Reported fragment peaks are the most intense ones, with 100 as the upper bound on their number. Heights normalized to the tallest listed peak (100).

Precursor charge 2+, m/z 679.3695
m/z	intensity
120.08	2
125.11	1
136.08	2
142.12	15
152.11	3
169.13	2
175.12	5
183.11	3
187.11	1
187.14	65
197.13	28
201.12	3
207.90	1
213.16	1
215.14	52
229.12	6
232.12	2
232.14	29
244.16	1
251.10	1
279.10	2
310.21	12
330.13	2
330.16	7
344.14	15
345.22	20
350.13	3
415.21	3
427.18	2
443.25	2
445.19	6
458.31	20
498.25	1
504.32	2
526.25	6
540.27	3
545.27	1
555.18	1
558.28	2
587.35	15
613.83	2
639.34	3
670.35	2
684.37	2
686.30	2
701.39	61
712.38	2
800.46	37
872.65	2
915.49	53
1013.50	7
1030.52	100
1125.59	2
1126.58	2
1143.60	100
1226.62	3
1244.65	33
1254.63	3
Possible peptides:
#1 ITLDDVNEIIGR	almost certain
Formula: C58H100N16O21 | Matched intensity: 90% | Backbone bonds with an ion: 11 of 11 | Source protein: Nuclear factor of activated T-cells, cytoplasmic 3 (NFATC3, Q12968) | Location: 1031-1042 | Taxon: Homo sapiens | Measured neutral mass: 1356.724 Da
Marked peaks: 175.12 = y1 | 187.14 = a2 | 197.13 = b2-H2O | 201.12 = int LD-CO | 215.14 = b2 | 229.12 = int LD | 232.14 = y2 | 310.21 = b3-H2O | 330.13 = int DDV | 330.16 = int TLD | 344.14 = int LDD | 345.22 = y3 | 443.25 = b4 | 445.19 = int TLDD | 458.31 = y4 | 540.27 = b5-H2O | 558.28 = b5 | 587.35 = y5 | 613.83 = y11-H2O++ | 639.34 = b6-H2O | 684.37 = y6-NH3 | 701.39 = y6 | 800.46 = y7 | 915.49 = y8 | 1030.52 = y9 | 1125.59 = y10-H2O | 1143.60 = y10 | 1244.65 = y11

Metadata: Sample organism: Homo sapiens. Fragmentation | HCD.